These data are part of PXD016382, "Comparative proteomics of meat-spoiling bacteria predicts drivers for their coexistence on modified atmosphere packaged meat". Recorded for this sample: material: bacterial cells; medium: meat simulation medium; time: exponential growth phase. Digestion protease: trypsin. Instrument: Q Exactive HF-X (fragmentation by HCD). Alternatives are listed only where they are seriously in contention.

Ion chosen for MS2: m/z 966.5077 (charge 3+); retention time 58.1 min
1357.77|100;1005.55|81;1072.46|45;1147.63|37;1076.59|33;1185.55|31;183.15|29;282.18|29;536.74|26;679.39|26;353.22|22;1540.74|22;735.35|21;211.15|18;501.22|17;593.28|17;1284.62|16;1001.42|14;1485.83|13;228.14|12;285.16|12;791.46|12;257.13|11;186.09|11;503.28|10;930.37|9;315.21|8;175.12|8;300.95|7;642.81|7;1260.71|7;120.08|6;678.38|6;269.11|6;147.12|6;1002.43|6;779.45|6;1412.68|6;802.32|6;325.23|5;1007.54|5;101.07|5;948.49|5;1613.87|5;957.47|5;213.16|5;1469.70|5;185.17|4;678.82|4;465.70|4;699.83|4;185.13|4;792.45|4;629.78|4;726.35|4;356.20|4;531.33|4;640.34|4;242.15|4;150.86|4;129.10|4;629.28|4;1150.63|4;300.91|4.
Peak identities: 175.12 y(1), 531.33 y(5), 779.45 y(7), 1005.55 y(9), 503.28 y(9)++, 1076.59 y(10), 1147.63 y(11), 1260.71 y(12), 1357.77 y(13), 679.39 y(13)++, 1485.83 y(15), 1613.87 y(16), 269.11 b(2), 802.32 b(7), 465.70 b(9)++, 1001.42 b(10), 501.22 b(10)++, 1072.46 b(11), 536.74 b(11)++, 1185.55 b(12), 593.28 b(12)++, 1284.62 b(13), 642.81 b(13)++, 1412.68 b(14), 1469.70 b(15), 735.35 b(15)++, 1540.74 b(16), 726.35 b(15)-H2O++, 183.15 PI-CO internal, 185.13 AI internal, 185.17 IV-CO internal, 186.09 QG internal, 211.15 PI internal, 213.16 IV internal, 228.14 VQ internal, 257.13 QGA internal, 282.18 API internal, 285.16 VQG internal, 353.22 APIA internal, 356.20 VQGA internal, 101.07 Q immonium, 120.08 F immonium
Call: MHGFEAEGAAAIVQGAPIAAPETFATAIR, 0.99
Mods: none; Theoretical neutral mass: 2896.4542 Da; Mass error: +16.2 ppm; Matched intensity: 86%; Cleavages seen: 17 of 28; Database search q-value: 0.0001; Species: Brochothrix thermosphacta; Precursor neutral mass: 2896.501 Da; Order not fixed by the main ion series: M1-H2, G3-E7, G8-A9, P21-E22, T23-F24, A25-I28